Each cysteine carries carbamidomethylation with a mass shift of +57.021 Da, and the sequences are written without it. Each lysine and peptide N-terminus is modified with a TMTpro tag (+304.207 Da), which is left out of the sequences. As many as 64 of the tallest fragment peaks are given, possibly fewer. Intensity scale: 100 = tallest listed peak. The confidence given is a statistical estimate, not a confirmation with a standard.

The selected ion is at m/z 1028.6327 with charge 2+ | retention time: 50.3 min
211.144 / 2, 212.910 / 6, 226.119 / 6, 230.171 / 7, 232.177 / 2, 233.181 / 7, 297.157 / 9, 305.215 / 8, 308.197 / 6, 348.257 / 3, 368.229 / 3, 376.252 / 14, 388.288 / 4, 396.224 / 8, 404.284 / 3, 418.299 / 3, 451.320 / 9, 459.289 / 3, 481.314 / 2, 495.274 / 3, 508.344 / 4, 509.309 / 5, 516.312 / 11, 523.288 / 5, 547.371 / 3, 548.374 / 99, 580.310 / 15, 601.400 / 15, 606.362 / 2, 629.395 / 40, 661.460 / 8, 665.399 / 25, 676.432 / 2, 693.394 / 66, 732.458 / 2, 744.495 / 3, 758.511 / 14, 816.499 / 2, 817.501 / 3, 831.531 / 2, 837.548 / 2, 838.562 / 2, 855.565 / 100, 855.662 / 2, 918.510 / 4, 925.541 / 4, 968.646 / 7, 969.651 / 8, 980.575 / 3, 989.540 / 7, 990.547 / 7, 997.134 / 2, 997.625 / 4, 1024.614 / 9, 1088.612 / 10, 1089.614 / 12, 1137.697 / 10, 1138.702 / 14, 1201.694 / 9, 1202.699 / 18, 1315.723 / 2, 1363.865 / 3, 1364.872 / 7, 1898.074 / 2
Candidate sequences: {"AM[Oxidation]GIPQAVLPPLPK": "99%"}
Molecular formula: C83[13C]14H164N18[15N]4O23S
Theoretical neutral mass: 2055.2411 Da
Precursor error: +4.7 ppm
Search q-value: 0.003
Order not shown by the fragments: P5-Q6
What each peak is: internal IP (211.144), internal PQ (226.119), internal PQA (297.157), tag ion (305.215), internal LPP (308.197), a1 (348.257), b1 (376.252), internal GIPQ (396.224), y1 (451.320), b2-CH4SO (459.289), internal PQAVL (509.309), b3-CH4SO (516.312), b2 (523.288), y2 (548.374), b3 (580.310), internal PQAVLP (606.362), b4-CH4SO (629.395), y3 (661.460), a4 (665.399), b4 (693.394), y4 (758.511), y5 (855.565), b6 (918.510), b7-CH4SO (925.541), y6 (968.646), y6+i (969.651), b7 (989.540), b7+i (990.547), b8-CH4SO (1024.614), b8 (1088.612), b8+i (1089.614), b9-CH4SO (1137.697), b9 (1201.694), y10 (1363.865)

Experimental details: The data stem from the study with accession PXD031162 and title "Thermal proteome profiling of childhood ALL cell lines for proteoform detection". Sample organism: Homo sapiens. Conditions of this sample: material: cells; health: childhood B cell precursor acute lymphoblastic leukemia; extract: soluble protein after heat treatment; fraction: 57. The protein sample was treated with trypsin for digestion. Mass spectrometer Q Exactive HF, fragmentation HCD.